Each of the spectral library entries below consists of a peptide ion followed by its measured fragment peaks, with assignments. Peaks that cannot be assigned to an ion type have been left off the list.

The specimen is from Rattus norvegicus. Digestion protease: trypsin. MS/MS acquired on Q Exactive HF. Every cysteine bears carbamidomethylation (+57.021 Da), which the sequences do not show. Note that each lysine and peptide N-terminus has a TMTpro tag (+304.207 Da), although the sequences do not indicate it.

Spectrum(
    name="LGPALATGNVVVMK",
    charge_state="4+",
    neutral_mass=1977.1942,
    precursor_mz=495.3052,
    Mz=np.array([271.140, 273.119, 305.214, 372.187, 418.298, 451.319, 475.319, 572.372, 582.360, 615.414, 643.409, 681.428, 728.498, 756.493, 780.496, 827.530, 910.567, 928.577, 967.588, 1081.631, 1099.644, 1180.699, 1198.710]),
    intensity=np.array([5, 12, 9, 6, 13, 51, 49, 10, 61, 13, 100, 48, 5, 58, 13, 36, 8, 10, 14, 18, 9, 6, 16]),
    annotation=["internal GNV", "internal TGN", "intact tag", "internal TGNV", "b1", "y1", "b2", "b3", "y2", "a4", "b4", "y3", "a5", "b5", "y4", "b6", "b7-H2O", "b7", "b8-H2O", "b9-H2O", "b9", "b10-H2O", "b10"]
)
Confidence in the match: firm